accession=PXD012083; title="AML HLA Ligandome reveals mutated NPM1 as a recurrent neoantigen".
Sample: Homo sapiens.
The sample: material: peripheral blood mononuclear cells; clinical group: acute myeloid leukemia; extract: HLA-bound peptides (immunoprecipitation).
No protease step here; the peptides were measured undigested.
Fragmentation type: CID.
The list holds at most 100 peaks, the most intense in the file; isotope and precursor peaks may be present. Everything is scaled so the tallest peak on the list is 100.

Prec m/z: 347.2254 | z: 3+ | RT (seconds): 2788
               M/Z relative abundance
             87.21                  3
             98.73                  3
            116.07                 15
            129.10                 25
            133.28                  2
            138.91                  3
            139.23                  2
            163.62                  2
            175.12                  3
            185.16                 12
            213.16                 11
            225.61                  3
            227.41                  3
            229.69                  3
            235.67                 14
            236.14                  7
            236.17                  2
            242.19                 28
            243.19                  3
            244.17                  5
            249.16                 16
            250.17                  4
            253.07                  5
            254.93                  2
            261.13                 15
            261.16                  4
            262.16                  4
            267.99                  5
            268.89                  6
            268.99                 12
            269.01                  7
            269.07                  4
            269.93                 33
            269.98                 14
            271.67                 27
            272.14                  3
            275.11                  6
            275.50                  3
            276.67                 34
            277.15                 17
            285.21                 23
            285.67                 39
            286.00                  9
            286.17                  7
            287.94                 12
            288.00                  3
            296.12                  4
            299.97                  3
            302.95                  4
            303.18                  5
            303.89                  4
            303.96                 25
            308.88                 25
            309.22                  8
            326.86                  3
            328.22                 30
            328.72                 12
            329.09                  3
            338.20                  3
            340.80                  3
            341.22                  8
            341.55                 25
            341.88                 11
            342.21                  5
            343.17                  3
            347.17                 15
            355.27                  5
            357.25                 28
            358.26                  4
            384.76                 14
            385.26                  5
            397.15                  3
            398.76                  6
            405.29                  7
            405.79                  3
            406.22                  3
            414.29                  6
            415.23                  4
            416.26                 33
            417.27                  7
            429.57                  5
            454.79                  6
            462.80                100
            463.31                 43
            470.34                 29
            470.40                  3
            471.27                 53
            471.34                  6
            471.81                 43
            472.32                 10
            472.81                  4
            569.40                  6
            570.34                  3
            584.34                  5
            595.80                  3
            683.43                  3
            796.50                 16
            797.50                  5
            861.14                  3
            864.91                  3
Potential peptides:
1. DRAKVILKP, probability 0.99
Modified residues: none | Molecular formula: C47H86N14O12 | Intensity explained: 52% | Backbone bonds with an ion: 8 of 8 | Protein: Pre-mRNA-processing-splicing factor 8 (PRPF8, Q6P2Q9) | Residues: 1948-1956 | Species: Homo sapiens | Precursor neutral mass: 1038.654 Da | Order taken from the database: none
Identified fragments: y1 (116.07) | VI-CO internal (185.16) | VI internal (213.16) | y4 2+ (235.67) | b4 2+ (236.14) | y4 2+ isotope (236.17) | LK internal (242.19) | LK internal isotope (243.19) | y2 (244.17) | b2 (272.14) | b5-H2O 2+ (276.67) | y5 2+ (285.21) | b5 2+ (285.67) | b5 2+ isotope (286.17) | y8 3+ (308.88) | y8 3+ isotope (309.22) | precursor-H2O 3+ (341.22) | precursor-NH3 3+ (341.55) | precursor-NH3 3+ isotope (341.88) | precursor-NH3 3+ 2nd isotope (342.21) | b3 (343.17) | ILK internal (355.27) | y3 (357.25) | y3 isotope (358.26) | b7 2+ (398.76) | b8 2+ (462.80) | b8 2+ isotope (463.31) | y4 (470.34) | b4 (471.27) | y4 isotope (471.34) | y5 (569.40) | b5 (570.34) | b6 (683.43) | b7 (796.50) | b7 isotope (797.50)